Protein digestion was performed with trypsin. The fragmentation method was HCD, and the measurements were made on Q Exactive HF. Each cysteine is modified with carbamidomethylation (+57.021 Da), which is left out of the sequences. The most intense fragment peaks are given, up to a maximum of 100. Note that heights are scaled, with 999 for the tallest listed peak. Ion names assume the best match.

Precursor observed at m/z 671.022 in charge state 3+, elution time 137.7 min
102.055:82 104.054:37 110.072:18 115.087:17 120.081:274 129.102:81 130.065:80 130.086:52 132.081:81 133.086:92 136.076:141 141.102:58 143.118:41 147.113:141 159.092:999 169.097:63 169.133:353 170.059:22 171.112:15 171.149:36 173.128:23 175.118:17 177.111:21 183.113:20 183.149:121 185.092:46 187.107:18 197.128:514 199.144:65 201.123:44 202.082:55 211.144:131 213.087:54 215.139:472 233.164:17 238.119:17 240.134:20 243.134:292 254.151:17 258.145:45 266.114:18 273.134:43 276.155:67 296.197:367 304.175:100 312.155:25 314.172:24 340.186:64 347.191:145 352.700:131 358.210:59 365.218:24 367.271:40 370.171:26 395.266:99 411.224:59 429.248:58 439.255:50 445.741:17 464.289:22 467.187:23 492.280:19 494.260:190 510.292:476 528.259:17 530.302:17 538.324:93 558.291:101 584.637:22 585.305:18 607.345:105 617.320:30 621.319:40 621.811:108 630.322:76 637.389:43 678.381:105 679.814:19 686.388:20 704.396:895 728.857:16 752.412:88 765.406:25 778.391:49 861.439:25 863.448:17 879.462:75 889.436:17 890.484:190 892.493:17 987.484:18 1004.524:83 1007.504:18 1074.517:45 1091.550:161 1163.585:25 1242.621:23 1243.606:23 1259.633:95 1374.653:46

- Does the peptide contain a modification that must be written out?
  Modifications to report: none.

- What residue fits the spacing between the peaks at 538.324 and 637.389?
  Between the peaks lies a gap of 99.065, matching valine (V), for which the residue mass is 99.068.

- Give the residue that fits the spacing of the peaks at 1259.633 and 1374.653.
  Observed 115.020, residue mass 115.027, matched to aspartate (D).

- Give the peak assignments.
  immonium W	159.092
y6	704.396
internal PV	197.128
internal PVVVD	510.292
a2	215.139
internal PVV	296.197
internal PV-CO	169.133
b2	243.134
immonium F	120.081
y7	890.484
y4	494.260
y9	1091.550
y3	347.191
y1	147.113
y6²⁺	352.700
internal PL	211.144
internal PL-CO	183.149
y11-NH3²⁺	621.811
y5	607.345
internal PLFAE	558.291
y5²⁺	304.175
internal PVVV	395.266
y11	1259.633
b5	538.324
b7	752.412
y8	1004.524
immonium E	102.055
y1-H2O	129.102
y11²⁺	630.322
y2	276.155
internal VV	199.144
b3	340.186
internal PA	169.097
internal VVDP	411.224
internal PLF	358.210
internal PA-CO	141.102
internal PLFA	429.248
internal SN	202.082
internal DP	213.087
y1-NH3	130.086
b4	439.255
y14-NH3²⁺	778.391
internal DP-CO	185.092
y12	1374.653
y2-H2O	258.145
y9-NH3	1074.517
b6	637.389
y11-H2O²⁺	621.319
internal VV-CO	171.149
internal PASN	370.171
internal VDP	312.155
internal VVD	314.172
y11-NH3	1242.621
y6-H2O	686.388
y8-NH3	987.484
y7²⁺	445.741
y13-NH3²⁺	728.857

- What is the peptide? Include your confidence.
  LEPVVVDPASNWPLFAEK, very high

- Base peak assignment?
  The ion immonium W accounts for m/z 159.092: the immonium ion of tryptophan.

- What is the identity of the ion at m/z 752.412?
  The identity of the m/z 752.412 peak is b7: the first 7 residues (LEPVVVD), charge 1+.

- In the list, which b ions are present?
  b2, b3, b4, b5, b6 and b7.

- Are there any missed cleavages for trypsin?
  No.